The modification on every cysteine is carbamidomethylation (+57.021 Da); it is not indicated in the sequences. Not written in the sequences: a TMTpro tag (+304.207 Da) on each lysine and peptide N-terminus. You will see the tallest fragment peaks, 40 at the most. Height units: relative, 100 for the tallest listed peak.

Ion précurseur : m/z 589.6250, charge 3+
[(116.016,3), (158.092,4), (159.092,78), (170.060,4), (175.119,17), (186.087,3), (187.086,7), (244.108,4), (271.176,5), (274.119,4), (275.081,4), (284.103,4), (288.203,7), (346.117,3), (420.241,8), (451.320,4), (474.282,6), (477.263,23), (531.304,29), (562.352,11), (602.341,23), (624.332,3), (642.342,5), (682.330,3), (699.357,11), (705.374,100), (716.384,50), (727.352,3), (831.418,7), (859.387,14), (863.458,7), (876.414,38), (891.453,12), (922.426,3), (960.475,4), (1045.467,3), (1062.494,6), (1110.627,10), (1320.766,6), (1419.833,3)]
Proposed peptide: DGLDWCNAGWLR (confident)
PTMs: only the fixed ones | Calculated monoisotopic mass: 1765.8531 Da | Error: +0.1 ppm | Protein match: Hyaluronan and proteoglycan link protein 4 (Hapln4, A0ABK0LGA2) | Residues: 314-325 | Residues the ladder does not order: L3-D4
Peaks accounted for: 158.092 -> y1-NH3 | 159.092 -> imm W | 175.119 -> y1 | 186.087 -> int(NA) | 244.108 -> int(GW) | 271.176 -> y2-NH3 | 275.081 -> int(CN) | 288.203 -> y2 | 346.117 -> int(CNA) | 420.241 -> b1 | 474.282 -> y3 | 477.263 -> b2 | 531.304 -> y4 | 562.352 -> a3 | 602.341 -> y5 | 699.357 -> y6-NH3 | 705.374 -> b4 | 716.384 -> y6 | 859.387 -> y7-NH3 | 863.458 -> a5 | 876.414 -> y7 | 891.453 -> b5 | 1045.467 -> y8-NH3 | 1062.494 -> y8

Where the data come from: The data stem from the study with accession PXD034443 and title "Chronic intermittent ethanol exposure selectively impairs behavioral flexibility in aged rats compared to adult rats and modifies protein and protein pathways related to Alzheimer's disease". The sample comes from Rattus norvegicus. Sample conditions: material: hippocampus; time: aged (70 weeks old at start); tmt mix: ethanol gavage and water gavage rats; fraction: 3. The digestion used trypsin. Spectrometer: Q Exactive HF.